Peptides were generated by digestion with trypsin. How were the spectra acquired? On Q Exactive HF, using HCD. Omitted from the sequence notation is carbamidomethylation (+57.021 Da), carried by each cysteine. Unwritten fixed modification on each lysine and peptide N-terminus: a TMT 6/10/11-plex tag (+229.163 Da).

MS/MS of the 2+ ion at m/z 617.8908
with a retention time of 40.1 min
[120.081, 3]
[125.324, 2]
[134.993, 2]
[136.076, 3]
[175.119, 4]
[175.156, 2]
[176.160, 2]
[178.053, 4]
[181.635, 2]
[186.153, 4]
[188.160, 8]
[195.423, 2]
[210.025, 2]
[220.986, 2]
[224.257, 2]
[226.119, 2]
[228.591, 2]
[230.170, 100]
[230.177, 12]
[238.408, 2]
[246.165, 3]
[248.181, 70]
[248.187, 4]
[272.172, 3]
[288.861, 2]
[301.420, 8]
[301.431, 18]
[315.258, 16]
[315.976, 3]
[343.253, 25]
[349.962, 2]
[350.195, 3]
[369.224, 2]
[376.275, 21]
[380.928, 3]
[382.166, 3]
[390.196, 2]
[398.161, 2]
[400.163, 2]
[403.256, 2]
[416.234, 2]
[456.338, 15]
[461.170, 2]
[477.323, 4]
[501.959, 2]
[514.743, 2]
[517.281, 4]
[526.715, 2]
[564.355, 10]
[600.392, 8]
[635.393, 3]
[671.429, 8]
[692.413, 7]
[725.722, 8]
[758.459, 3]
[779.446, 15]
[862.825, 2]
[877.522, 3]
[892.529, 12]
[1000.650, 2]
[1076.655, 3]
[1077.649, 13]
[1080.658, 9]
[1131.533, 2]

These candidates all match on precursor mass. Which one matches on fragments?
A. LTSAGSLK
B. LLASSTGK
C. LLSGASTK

C

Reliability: 0.99
Labelled peaks: 230.17 [intact tag], 315.26 [a(1)+], 343.25 [b(1)+], 376.28 [y(1)+], 456.34 [b(2)+], 477.32 [y(2)+], 564.36 [y(3)+], 600.39 [b(4)+], 635.39 [y(4)+], 671.43 [b(5)+], 692.41 [y(5)+], 758.46 [b(6)+], 779.45 [y(6)+], 892.53 [y(7)+]